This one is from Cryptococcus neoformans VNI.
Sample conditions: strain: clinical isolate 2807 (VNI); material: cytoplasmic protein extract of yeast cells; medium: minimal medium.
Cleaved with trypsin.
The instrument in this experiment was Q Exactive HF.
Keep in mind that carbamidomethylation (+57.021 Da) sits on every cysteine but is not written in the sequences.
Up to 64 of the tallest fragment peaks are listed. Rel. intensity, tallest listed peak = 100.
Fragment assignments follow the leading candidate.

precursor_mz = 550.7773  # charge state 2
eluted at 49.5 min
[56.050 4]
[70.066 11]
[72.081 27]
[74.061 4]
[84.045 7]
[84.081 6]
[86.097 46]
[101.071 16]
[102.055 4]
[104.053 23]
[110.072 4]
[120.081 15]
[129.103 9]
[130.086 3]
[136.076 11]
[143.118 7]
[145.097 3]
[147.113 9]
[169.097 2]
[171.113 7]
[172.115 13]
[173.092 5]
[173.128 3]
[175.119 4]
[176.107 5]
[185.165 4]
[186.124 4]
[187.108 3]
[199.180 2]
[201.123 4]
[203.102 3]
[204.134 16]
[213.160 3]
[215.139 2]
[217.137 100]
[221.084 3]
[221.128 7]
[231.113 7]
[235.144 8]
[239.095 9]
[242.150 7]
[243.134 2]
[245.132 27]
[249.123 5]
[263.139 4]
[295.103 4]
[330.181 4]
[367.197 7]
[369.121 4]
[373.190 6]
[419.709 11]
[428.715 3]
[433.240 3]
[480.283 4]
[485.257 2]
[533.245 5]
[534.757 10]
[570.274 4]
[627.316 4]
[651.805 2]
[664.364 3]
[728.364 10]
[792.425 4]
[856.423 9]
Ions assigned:
* 74.061 = immonium T
* 84.045 = immonium Q-NH3
* 84.081 = immonium K-NH3
* 86.097 = immonium L/I
* 101.071 = immonium Q
* 104.053 = immonium M
* 129.103 = y(1)-H2O
* 130.086 = y(1)-NH3
* 136.076 = immonium Y
* 147.113 = y(1)
* 186.124 = y(2)-H2O
* 187.108 = y(2)-NH3
* 204.134 = y(2)
* 217.137 = a(2)
* 242.150 = int IQ
* 245.132 = b(2)
* 367.197 = y(3)
* 373.190 = b(3)
* 419.709 = y(7)-H2O^2+
* 428.715 = y(7)^2+
* 480.283 = y(4)
* 485.257 = y(8)^2+
* 627.316 = y(5)
* 664.364 = y(6)-CH4SO
* 728.364 = y(6)
* 792.425 = y(7)-CH4SO
* 856.423 = y(7)
Matches:
1) MIQTM(+15.99)LYGK	99%
PTMs: oxidation on M5 | Chemical formula: C48H81N11O14S2 | Precursor mass error: -0.5 ppm | Bond coverage: 8 of 8 | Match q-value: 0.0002 | Organism: Cryptococcus neoformans | Neutral mass: 1099.540 Da | Stretches of unproven order: none